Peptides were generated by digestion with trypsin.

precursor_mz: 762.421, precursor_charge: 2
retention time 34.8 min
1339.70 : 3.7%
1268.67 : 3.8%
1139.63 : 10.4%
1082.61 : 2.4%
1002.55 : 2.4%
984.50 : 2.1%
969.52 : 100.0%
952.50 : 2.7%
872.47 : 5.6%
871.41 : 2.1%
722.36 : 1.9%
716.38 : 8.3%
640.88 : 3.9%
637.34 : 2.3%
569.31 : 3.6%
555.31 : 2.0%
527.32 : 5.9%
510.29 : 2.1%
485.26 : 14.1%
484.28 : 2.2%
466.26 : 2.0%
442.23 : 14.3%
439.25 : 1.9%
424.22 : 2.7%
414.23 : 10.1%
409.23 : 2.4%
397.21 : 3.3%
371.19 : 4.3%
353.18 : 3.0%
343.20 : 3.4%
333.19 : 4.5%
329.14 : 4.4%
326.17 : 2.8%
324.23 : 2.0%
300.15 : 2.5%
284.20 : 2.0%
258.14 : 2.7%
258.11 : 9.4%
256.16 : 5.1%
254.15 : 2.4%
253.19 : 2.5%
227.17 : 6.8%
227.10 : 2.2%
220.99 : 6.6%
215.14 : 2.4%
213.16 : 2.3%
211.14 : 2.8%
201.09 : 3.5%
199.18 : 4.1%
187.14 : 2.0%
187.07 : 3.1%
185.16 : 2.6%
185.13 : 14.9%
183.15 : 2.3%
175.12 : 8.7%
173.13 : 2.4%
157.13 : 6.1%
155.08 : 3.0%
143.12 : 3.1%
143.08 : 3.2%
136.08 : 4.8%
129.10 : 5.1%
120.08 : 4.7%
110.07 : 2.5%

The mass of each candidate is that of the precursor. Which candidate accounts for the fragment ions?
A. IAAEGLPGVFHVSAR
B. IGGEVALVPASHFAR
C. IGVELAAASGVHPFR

A
b and y ions that find a matching peak: 15 for A, 1 for B and 1 for C.

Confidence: 0.99
Peaks accounted for:
imm H 110.07
imm F 120.08
internal AA 143.08
internal PG 155.08
a2 157.13
y1 175.12
internal LP-CO 183.15
b2 185.13
internal EG 187.07
internal AE 201.09
internal LP 211.14
internal PGV 254.15
b3 256.16
internal AEG 258.11
internal VSA 258.14
internal EGL 300.15
internal AAEG 329.14
y3 333.19
internal AEGL 371.19
internal EGLP 397.21
a5 414.23
b5-H2O 424.22
b5 442.23
y9²⁺ 485.26
a6 527.32
b6 555.31
y5 569.31
internal PGVFHV 637.34
y6 716.38
y8 872.47
y9-NH3 952.50
y9 969.52
y10 1082.61
y11 1139.63
y12 1268.67
y13 1339.70